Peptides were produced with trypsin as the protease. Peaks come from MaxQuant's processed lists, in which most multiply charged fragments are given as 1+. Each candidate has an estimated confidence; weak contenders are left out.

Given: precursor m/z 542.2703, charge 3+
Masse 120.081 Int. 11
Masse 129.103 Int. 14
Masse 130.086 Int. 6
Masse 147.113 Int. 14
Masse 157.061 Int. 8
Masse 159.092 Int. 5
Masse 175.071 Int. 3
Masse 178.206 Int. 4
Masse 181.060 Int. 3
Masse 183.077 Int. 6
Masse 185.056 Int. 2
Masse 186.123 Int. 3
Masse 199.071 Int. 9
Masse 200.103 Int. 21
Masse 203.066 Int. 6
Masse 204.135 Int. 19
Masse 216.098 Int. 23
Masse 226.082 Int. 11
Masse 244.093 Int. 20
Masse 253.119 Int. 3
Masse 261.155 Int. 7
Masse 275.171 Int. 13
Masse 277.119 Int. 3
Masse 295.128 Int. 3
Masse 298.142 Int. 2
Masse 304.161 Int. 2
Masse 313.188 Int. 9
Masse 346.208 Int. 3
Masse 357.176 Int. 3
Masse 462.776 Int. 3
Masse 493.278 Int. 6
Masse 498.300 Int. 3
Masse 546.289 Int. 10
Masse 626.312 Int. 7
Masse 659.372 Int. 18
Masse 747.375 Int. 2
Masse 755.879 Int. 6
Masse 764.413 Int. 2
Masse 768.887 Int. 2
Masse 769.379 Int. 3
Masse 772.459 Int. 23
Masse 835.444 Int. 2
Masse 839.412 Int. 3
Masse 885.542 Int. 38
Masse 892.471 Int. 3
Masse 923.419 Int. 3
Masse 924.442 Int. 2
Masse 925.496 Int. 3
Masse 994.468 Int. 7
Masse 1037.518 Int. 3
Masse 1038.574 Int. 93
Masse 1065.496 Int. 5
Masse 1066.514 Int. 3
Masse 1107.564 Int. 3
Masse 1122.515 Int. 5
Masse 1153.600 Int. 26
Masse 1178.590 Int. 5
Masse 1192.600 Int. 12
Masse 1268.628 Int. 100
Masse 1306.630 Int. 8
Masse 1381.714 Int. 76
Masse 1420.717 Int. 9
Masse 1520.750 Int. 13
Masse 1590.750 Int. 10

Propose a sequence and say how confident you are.
- NELN[Deamidated]DIRFEFAAGK | almost certain, 99%

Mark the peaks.
y1 (147.113), y2 (204.135), y3 (275.171), y4 (346.208), y5 (493.278), y8 (925.496), y9 (1038.574), y10 (1153.600), y11 (1268.628), y12 (1381.714), y13++ (755.879), b2 (244.093), b3 (357.176), y1-H2O (129.103), y1-NH3 (130.086), y2-H2O (186.123), y13-NH3++ (747.375), b2-H2O (226.082), a2 (216.098), internal AAG (200.103), internal FE (277.119), imm(F) (120.081)

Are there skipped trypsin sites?
1 found, after R7.